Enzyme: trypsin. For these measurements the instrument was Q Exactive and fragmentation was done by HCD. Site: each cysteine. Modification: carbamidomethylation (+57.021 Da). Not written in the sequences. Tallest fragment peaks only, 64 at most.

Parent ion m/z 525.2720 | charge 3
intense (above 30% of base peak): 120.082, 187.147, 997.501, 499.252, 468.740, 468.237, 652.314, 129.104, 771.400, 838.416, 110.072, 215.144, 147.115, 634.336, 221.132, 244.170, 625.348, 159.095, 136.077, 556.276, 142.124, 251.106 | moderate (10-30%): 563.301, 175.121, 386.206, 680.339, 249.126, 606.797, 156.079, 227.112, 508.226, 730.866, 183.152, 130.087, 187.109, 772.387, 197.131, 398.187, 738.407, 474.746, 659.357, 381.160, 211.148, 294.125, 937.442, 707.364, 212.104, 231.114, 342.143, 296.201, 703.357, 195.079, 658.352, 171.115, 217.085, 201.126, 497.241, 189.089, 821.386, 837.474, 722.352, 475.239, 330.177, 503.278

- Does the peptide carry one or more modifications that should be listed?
  No, none to report.

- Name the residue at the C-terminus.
  R, that is, arginine.

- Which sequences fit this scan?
  - ITFTNPEHASVAMR 0.99

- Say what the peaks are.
  110.072: imm H, 120.082: imm F, 175.121: y1, 187.147: a2, 197.131: b2-H2O, 215.144: b2, 386.206: y7++, 497.241: b9-H2O++, 499.252: y9++, 556.276: y10++, 563.301: y5, 606.797: y11++, 634.336: y6, 680.339: y12++, 722.352: y13-NH3++, 730.866: y13++, 771.400: y7, 997.501: y9